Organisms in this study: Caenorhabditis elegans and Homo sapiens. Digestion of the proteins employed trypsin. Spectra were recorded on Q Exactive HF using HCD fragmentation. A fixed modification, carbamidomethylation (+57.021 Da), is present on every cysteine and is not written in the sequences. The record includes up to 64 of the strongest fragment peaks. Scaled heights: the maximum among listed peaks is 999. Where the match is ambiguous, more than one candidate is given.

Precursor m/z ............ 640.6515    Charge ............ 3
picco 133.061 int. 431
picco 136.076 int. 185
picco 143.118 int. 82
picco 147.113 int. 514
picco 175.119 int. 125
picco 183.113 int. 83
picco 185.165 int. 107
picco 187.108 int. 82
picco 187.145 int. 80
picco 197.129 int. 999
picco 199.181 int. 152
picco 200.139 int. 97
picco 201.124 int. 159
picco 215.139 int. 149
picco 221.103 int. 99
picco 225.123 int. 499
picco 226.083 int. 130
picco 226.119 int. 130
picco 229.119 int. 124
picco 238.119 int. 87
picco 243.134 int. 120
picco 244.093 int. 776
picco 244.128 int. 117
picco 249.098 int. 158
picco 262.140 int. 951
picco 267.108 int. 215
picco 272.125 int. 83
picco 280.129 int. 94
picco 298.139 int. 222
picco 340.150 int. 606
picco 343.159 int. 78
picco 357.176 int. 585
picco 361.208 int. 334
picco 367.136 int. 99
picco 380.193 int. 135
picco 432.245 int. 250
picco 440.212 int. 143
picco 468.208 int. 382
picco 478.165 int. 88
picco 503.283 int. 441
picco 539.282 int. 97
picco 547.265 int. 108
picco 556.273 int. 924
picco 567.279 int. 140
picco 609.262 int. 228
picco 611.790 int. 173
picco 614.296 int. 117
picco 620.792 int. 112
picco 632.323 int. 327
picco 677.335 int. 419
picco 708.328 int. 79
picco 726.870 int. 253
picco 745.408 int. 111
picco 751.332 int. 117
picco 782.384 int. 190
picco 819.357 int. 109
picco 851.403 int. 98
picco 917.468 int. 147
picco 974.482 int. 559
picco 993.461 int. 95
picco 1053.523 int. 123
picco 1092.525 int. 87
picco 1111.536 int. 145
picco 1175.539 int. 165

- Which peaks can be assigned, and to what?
  y1 = 147.113; y2 = 262.140; y3 = 361.208; y4 = 432.245; y5 = 503.283; y6 = 632.323; y7 = 745.408; y10 = 974.482; y11 = 1111.536; y11++ = 556.273; y12++ = 620.792; y13++ = 677.335; y14++ = 726.870; b2 = 225.123; b3 = 340.150; b4 = 468.208; b5 = 567.279; b11 = 1175.539; y2-H2O = 244.128; y11-H2O++ = 547.265; y12-H2O++ = 611.790; y15-NH3++ = 782.384; a2 = 197.129; a4 = 440.212; a5 = 539.282; int. LD-CO = 201.124; int. LE-CO = 215.139; int. LD = 229.119; int. LE = 243.134; int. DQ = 244.093; int. EH-H2O = 249.098; int. EH = 267.108; int. EAA = 272.125; int. DQV = 343.159; int. LDQ = 357.176; int. HGGD = 367.136; int. LEH = 380.193

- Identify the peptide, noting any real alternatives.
  (pyro)-QLDQVLEHGGDIEAAVDK (high, 99%)